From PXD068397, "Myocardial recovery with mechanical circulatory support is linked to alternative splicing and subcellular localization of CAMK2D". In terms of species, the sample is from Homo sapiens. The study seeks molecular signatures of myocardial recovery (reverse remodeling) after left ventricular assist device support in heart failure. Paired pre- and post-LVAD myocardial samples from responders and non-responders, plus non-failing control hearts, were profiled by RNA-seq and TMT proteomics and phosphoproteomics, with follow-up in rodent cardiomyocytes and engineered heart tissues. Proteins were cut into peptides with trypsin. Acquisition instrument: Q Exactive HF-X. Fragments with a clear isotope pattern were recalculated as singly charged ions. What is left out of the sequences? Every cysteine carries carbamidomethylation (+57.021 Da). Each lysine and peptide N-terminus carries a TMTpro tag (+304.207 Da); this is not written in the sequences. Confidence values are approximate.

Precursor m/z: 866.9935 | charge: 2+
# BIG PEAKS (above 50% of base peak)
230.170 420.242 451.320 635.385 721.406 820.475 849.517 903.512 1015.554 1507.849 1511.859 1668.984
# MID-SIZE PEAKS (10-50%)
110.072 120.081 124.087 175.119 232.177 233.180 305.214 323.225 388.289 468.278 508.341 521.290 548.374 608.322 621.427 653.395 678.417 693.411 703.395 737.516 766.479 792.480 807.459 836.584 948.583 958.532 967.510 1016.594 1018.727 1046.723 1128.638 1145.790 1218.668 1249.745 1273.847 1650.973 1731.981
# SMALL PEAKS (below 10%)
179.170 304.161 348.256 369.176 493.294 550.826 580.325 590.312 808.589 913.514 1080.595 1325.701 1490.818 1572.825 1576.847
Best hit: DTSLVM[Oxidation]LW[Oxidation]K 90%
Monoisotopic mass: 1731.9726 Da; Precursor mass error: -0.1 ppm; Bond coverage: 8 of 8; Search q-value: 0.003; From protein: Myomesin-2 (MYOM2, P54296); Location: 826-834; Species: Homo sapiens; Order not shown by the fragments: none
Fragment matches: 820.48 b5, 635.39 y2-H2O, 451.32 y1, 721.41 b4, 903.51 b6-CH4SO, 849.52 y4-CH4SO, 420.24 b1, 608.32 b3, 305.21 tag ion, 693.41 a4, 967.51 b6, 766.48 y3, 792.48 a5, 1016.59 b7-CH4SO, 653.40 y2, 521.29 b2, 948.58 y5-CH4SO, 703.40 b4-H2O, 1218.67 b8-CH4SO, 1249.75 y8-CH4SO, 580.33 a3, 913.51 y4, 590.31 b3-H2O, 1080.60 b7, 493.29 a2